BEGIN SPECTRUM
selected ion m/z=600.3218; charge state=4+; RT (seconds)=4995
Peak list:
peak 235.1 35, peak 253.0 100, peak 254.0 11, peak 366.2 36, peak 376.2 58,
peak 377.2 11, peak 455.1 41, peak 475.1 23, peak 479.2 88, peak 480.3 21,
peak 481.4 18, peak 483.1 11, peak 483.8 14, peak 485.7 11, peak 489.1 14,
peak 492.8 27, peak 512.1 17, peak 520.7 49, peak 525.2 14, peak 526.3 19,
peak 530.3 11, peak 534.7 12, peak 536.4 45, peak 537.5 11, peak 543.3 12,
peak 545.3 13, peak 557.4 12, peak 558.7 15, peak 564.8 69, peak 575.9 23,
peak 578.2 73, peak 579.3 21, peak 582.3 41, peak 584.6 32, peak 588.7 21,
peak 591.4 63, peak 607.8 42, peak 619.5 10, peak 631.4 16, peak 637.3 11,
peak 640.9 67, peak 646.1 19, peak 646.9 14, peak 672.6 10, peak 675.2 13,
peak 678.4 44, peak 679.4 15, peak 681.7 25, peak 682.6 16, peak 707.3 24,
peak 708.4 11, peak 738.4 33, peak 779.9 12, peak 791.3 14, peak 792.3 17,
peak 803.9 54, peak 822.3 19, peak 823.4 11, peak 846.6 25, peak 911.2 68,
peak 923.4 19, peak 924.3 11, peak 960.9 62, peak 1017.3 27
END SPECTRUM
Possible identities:
  (tmt)-M(ox)EIVDHALHALTDEVIIPH: 99%
Modifications: a TMT 6/10/11-plex tag on the N-terminus and oxidation on M1
Mass error: +0.7 ppm
Share of listed intensity explained: 57%
Backbone bonds with an ion: 10 of 18
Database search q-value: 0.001
Protein: Catenin delta-1 (CTNND1, O60716)
Residues: 487-505
Protein's organism: Homo sapiens
Precursor neutral mass: 2397.258 Da
Order taken from the database: M1-H6, A7-H9, P18-H19
Annotation: y2-H2O at 235.1, y2 at 253.0, y3 at 366.2, b10(3+) at 455.1, y4 at 479.2, y4 M+1 at 480.3, b6(2+) at 485.7, b13(3+) at 564.8, y5 at 578.2, y5 M+1 at 579.3, b14(3+) at 607.8, b9-H2O(2+) at 637.3, b15(3+) at 640.9, b9(2+) at 646.1, b16(3+) at 678.4, b10(2+) at 681.7, y6 at 707.3, y6 M+1 at 708.4, b11(2+) at 738.4, b12-H2O(2+) at 779.9, y7 at 822.3, y7 M+1 at 823.4, b13(2+) at 846.6, b14(2+) at 911.2, y8 at 923.4, y8 M+1 at 924.3, b15(2+) at 960.9, b16(2+) at 1017.3

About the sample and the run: The sample was sourced from Homo sapiens. The sample: material: cells (streptavidin-enriched proximity-labeled proteins); genotype: doxycycline-inducible AT1R-APEX overexpression; extract: biotin-streptavidin enrichment; method: TMT multiplexed labeling, Orbitrap. The peptides result from digestion with trypsin. Ion dissociation was performed by CID. The fragment scans are low resolution (about ±0.5 m/z).